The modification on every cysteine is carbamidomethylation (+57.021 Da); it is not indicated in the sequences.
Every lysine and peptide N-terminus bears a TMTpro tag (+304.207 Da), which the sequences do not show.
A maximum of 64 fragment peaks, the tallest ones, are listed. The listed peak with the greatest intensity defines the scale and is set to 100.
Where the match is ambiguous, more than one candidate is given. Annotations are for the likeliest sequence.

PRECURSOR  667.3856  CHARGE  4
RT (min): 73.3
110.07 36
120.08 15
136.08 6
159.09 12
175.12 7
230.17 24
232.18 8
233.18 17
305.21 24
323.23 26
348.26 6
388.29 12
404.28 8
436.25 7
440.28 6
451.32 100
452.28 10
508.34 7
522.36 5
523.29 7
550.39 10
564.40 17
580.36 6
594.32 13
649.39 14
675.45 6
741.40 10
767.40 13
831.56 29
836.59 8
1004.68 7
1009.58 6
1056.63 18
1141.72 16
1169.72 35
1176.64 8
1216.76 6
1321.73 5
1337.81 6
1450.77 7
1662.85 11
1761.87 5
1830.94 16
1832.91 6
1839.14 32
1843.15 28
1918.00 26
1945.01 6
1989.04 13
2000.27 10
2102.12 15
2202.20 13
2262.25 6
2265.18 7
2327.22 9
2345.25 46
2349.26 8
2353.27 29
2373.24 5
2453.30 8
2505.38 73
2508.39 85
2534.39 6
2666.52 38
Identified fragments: 120.08 -> imm. F; 305.21 -> intact tag; 404.28 -> b1; 451.32 -> y1; 564.40 -> y2; 836.59 -> b2; 1004.68 -> b4; 1216.76 -> b6; 1321.73 -> y9; 1450.77 -> y10; 1662.85 -> y12; 1830.94 -> y14; 2666.52 -> precursor
Sequences that fit:
1. VKPAPDETSFSEALLK + a sodium ion in place of a proton (+21.982 Da) (site open)	possible, 40%

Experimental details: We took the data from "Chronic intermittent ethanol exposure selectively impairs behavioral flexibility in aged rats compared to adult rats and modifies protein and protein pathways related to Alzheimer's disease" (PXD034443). Sample species: Rattus norvegicus. Sample conditions: material: hippocampus; time: aged (70 weeks old at start); tmt mix: ethanol gavage and water gavage rats; fraction: 7. The protein sample was treated with trypsin for digestion. The instrument used was Q Exactive HF.